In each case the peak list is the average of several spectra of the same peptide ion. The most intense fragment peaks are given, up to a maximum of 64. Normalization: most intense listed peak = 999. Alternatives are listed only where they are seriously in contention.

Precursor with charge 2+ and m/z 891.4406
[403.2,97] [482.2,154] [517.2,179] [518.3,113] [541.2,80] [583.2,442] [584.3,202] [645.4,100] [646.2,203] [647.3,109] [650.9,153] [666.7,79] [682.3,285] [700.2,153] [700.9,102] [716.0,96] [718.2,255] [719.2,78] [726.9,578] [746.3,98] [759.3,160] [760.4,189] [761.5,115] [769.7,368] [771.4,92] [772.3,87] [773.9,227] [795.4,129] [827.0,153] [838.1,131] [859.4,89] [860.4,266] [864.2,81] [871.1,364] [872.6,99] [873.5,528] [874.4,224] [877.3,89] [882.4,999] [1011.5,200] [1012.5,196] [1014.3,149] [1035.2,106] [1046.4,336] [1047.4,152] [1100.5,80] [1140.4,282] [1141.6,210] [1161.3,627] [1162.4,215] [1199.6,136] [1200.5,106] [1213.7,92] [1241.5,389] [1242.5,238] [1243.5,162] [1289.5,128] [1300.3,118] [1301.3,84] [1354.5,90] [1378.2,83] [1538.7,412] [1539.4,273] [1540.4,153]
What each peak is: y3 (482.2), b5 (541.2), y4 (583.2), y4 isotope (584.3), b12 2+ (650.9), y5 (682.3), y13 2+ (769.7), b7 (771.4), y6 (795.4), y8 (1011.5), b10 (1100.5), y9 (1140.4), y9 isotope (1141.6), b11 (1199.6), b11 isotope (1200.5), y10 (1241.5), y10 isotope (1242.5), y11 (1354.5), y13 (1538.7)
Putative peptide: KDPSLTEESLVTFC[Carbamidomethyl]R
Probability correct: 0.99
Not ruled out: none
Elemental formula: C76H124N20O27S | Source protein: Long-chain-fatty-acid--CoA ligase (fadD, P69451) | Position in protein: 504-518 | Order not shown by the fragments: K1-D2, P3-S4, E8-S9, F13-R15

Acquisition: Organism of origin: Escherichia coli. The fragmentation method was CID. The fragment scans are low resolution (about ±0.5 m/z).